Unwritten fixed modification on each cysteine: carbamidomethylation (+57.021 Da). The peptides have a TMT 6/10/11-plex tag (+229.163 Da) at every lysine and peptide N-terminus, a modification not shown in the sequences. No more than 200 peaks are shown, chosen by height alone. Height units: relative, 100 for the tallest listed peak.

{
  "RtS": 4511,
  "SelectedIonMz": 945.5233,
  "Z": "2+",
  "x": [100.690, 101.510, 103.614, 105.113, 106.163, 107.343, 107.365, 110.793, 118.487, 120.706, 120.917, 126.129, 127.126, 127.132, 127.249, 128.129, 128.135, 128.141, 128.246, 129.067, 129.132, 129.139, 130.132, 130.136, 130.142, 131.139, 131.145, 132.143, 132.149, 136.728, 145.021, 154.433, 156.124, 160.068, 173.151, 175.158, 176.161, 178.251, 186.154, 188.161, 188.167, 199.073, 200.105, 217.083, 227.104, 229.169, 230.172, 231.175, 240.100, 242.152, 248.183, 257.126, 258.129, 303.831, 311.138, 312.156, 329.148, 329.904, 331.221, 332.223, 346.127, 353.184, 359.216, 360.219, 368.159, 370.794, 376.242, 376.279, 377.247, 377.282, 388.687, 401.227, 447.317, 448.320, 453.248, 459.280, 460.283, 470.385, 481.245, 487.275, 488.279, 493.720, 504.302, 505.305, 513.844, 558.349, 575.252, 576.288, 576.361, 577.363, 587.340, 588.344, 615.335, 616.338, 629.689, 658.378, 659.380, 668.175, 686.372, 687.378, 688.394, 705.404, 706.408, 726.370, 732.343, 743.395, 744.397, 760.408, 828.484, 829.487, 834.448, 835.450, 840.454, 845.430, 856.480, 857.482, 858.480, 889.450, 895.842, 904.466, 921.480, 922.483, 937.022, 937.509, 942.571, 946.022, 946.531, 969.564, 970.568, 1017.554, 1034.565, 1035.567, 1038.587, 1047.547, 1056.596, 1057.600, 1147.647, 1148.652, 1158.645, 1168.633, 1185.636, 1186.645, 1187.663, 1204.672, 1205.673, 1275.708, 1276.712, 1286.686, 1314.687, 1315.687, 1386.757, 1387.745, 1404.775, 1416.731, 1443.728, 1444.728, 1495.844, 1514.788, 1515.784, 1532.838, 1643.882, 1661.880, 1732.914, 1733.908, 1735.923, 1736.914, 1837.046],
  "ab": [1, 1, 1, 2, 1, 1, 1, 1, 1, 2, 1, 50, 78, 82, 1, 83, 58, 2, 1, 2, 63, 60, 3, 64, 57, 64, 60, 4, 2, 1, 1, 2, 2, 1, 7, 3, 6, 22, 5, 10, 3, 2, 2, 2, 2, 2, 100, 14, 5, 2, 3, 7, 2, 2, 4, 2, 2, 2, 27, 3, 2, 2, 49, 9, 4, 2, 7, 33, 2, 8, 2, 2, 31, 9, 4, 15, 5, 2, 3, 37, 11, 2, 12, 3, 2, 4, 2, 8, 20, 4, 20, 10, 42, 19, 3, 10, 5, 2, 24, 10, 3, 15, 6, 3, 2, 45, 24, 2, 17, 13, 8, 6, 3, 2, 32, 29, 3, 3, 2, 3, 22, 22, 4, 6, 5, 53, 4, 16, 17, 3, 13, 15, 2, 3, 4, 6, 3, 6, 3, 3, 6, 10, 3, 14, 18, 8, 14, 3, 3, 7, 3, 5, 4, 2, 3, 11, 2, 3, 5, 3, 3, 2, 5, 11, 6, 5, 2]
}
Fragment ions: 376.279 (y1); 447.317 (y2); 576.361 (y3); 705.404 (y4); 834.448 (y5); 921.480 (y6); 1034.565 (y7); 1147.647 (y8); 1204.672 (y9); 1275.708 (y10); 359.216 (b1); 487.275 (b2); 615.335 (b3); 686.372 (b4); 743.395 (b5); 856.480 (b6); 969.564 (b7); 1056.596 (b8); 1185.636 (b9); 1314.687 (b10); 1443.728 (b11); 558.349 (y3-H2O); 726.370 (b5-NH3); 1038.587 (b8-H2O); 331.221 (a1); 459.280 (a2); 587.340 (a3); 658.378 (a4); 828.484 (a6); 1286.686 (a10); 129.067 (int(AG)); 199.073 (int(SE-H2O)); 200.105 (int(QA)); 217.083 (int(SE)); 242.152 (int(AGL)); 257.126 (int(QQ)); 346.127 (int(SEE)); 230.172 (tag ion); 126.129 (tag reporter); 127.126 (tag reporter); 127.132 (tag reporter); 128.129 (tag reporter); 128.135 (tag reporter); 128.141 (tag reporter); 129.132 (tag reporter); 129.139 (tag reporter); 130.132 (tag reporter); 130.136 (tag reporter); 130.142 (tag reporter); 131.139 (tag reporter); 131.145 (tag reporter); 132.143 (tag reporter M+1); 132.149 (tag reporter M+1); 231.175 (tag ion M+1); 258.129 (int(QQ) M+1); 332.223 (a1 M+1); 360.219 (b1 M+1); 377.282 (y1 M+1); 448.320 (y2 M+1); 460.283 (a2 M+1); 488.279 (b2 M+1); 577.363 (y3 M+1); 588.344 (a3 M+1); 616.338 (b3 M+1); 659.380 (a4 M+1); 687.378 (b4 M+1); 706.408 (y4 M+1); 744.397 (b5 M+1); 829.487 (a6 M+1); 835.450 (y5 M+1); 857.482 (b6 M+1); 858.480 (b6 M+2); 922.483 (y6 M+1); 970.568 (b7 M+1); 1035.567 (y7 M+1); 1205.673 (y9 M+1)
ID: EQQAGLLSEEEAK
Confidence: 99%
Elemental formula: C75[13C]8H138N18[15N]2O29; Error: +9.1 ppm; Cleavages seen: 12 of 12; From protein: Methyl-accepting chemotaxis sensory transducer with Cache sensor (Dhaf_0079, B8FY43); Protein positions: 71-83; Taxon: Desulfitobacterium hafniense; Residues whose order the peaks leave open: none

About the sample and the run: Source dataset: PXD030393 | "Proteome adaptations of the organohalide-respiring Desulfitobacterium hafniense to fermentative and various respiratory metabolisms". Sample source (organism): Desulfitobacterium hafniense DCB-2. Sample details: strain: DCB-2; material: cells; extract: OFF-Gel peptide fraction; fraction: 01. The proteins had been digested by trypsin. Recorded with HCD fragmentation (instrument: Orbitrap Fusion Lumos).